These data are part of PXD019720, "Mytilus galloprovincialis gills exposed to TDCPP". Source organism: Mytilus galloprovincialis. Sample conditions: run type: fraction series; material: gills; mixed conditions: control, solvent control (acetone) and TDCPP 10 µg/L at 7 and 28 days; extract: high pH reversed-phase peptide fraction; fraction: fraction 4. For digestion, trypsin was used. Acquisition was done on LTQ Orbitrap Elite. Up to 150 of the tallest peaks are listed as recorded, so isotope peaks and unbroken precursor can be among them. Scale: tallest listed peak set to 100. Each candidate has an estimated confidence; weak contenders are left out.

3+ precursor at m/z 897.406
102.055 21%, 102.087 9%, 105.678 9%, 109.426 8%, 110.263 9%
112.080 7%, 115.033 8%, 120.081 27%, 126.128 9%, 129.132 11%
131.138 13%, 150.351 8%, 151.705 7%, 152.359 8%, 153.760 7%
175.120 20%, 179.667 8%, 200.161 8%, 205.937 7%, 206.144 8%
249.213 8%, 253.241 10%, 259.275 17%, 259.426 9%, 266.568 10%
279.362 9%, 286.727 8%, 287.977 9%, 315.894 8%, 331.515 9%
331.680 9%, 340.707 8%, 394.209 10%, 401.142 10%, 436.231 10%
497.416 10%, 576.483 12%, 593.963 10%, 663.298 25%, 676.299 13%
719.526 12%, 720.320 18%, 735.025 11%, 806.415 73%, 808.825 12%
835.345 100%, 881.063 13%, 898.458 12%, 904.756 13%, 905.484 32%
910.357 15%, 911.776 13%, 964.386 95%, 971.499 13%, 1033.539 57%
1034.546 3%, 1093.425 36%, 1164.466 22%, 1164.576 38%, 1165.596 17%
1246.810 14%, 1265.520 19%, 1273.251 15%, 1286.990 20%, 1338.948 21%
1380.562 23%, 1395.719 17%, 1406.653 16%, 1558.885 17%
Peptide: [+229.1629]-GTC[+57.0215]DGDEEATNFMQVIQENFR (confidence 99%)
Modified residues: a TMT 6/10/11-plex tag on the N-terminus and carbamidomethylation on C3 | Calculated mass: 2689.1951 Da | Bonds covered: 13 of 20 | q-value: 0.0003 | Species: Mytilus galloprovincialis | Measured neutral mass: 2689.196 Da | Order not fixed by the main ion series: G1-D4, N11-F12, I16-E18, N19-F20
Fragment ions:
imm. E: 102.055
imm. F: 120.081
reporter: 126.128
reporter: 129.132
reporter: 131.138
y1+: 175.120
y3+: 436.231
b4+: 663.298
y5-NH3+: 676.299
b5+: 720.320
y6+: 806.415
b6+: 835.345
y7+: 905.484
b7+: 964.386
y8+: 1033.539
y8+ isotope: 1034.546
b8+: 1093.425
b9+: 1164.466
y9+: 1164.576
b10+: 1265.520